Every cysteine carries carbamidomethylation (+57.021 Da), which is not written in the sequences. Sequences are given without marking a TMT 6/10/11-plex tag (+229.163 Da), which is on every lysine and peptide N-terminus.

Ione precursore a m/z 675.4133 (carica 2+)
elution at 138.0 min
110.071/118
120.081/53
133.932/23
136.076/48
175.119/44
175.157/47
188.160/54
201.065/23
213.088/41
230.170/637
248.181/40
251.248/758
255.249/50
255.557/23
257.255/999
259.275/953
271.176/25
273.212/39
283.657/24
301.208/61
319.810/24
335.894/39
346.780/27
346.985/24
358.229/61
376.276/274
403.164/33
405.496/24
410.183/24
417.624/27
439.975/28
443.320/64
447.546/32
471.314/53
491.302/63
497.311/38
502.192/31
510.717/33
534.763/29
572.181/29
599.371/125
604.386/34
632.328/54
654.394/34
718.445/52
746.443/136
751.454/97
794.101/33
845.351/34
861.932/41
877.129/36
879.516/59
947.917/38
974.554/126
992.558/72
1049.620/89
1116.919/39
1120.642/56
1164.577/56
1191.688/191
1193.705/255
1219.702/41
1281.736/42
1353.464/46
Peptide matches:
* AGLQFLDK (confidence 99%)
Molecular formula: C57[13C]8H106N12[15N]2O16 | Calculated mass: 1348.8120 Da | Source protein: Spartin (MGAL_10B056063, A0A8B6HPY7) | Protein positions: 64-71 | Species: Mytilus galloprovincialis | Order not fixed by the main ion series: none
Fragment assignments:
ion	m/z
y1	376.276
y2	491.302
y3	604.386
y4	751.454
y5	879.516
y7	1049.620
b1	301.208
b2	358.229
b3	471.314
b4	599.371
b5	746.443
b7	974.554
a1	273.212
a3	443.320
a5	718.445
F immonium	120.081
tag ion	230.170

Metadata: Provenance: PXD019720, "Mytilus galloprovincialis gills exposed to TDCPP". This one is from Mytilus galloprovincialis. The sample: run type: fraction series; material: gills; mixed conditions: control, solvent control (acetone) and TDCPP 10 µg/L at 7 and 28 days; extract: high pH reversed-phase peptide fraction; fraction: fraction 6. Protease used: trypsin. The peptides were measured on LTQ Orbitrap Elite.